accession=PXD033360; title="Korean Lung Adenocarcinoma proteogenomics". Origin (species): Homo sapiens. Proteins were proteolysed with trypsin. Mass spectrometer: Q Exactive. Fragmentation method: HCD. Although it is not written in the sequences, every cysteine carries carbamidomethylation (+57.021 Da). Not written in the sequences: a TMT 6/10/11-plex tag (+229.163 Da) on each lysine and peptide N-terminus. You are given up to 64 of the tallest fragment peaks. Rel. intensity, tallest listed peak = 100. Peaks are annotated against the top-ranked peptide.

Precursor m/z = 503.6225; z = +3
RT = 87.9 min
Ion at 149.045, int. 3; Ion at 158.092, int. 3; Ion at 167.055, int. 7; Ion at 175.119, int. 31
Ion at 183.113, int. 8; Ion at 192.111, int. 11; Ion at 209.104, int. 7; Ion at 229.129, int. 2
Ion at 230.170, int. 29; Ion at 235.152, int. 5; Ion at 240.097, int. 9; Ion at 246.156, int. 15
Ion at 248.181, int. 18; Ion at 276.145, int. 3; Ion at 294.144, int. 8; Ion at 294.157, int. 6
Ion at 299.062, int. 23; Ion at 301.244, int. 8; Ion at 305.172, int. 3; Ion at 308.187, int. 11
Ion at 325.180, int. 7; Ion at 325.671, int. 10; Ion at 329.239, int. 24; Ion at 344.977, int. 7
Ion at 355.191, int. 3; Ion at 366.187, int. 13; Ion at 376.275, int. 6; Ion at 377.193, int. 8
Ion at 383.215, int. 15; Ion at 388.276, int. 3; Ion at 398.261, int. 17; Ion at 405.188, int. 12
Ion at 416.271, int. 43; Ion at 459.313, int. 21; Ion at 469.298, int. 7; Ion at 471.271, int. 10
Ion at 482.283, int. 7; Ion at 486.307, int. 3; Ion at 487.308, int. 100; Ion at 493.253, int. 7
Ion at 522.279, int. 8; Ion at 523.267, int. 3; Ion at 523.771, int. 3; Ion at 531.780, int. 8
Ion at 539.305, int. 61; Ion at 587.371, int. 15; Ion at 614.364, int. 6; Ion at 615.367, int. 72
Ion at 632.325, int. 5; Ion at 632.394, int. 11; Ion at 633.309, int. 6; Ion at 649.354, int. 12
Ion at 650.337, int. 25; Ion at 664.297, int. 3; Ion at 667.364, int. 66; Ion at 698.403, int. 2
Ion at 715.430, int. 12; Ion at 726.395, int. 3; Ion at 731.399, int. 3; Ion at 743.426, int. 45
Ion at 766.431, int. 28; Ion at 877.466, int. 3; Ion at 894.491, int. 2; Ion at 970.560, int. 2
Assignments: 158.092 -> y1-NH3+, 175.119 -> y1+, 192.111 -> y3++, 209.104 -> internal-HA, 229.129 -> y2-NH3+, 230.170 -> intact tag, 246.156 -> y2+, 294.157 -> internal-GVH, 301.244 -> a1+, 325.671 -> y6-NH3++, 329.239 -> b1+, 366.187 -> y3-NH3+, 383.215 -> y3+, 388.276 -> a2+, 398.261 -> b2-H2O+, 416.271 -> b2+, 459.313 -> a3+, 469.298 -> b3-H2O+, 482.283 -> y4+, 487.308 -> b3+, 522.279 -> y5-NH3+, 539.305 -> y5+, 587.371 -> a4+, 615.367 -> b4+, 650.337 -> y6-NH3+, 667.364 -> y6+, 715.430 -> a5+, 726.395 -> b5-NH3+, 743.426 -> b5+, 766.431 -> y7+, 877.466 -> y8-NH3+, 894.491 -> y8+, 970.560 -> b7+
Candidates:
  VSAQQVQGVHAR	99%
Modifications: only the fixed ones; Molecular formula: C61[13C]4H110N21[15N]O19; Mass error: +2.3 ppm; Bond coverage: 11 of 11; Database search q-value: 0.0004; From protein: Secreted phosphoprotein 24 (SPP2, Q13103); Location: 122-133; Species: Homo sapiens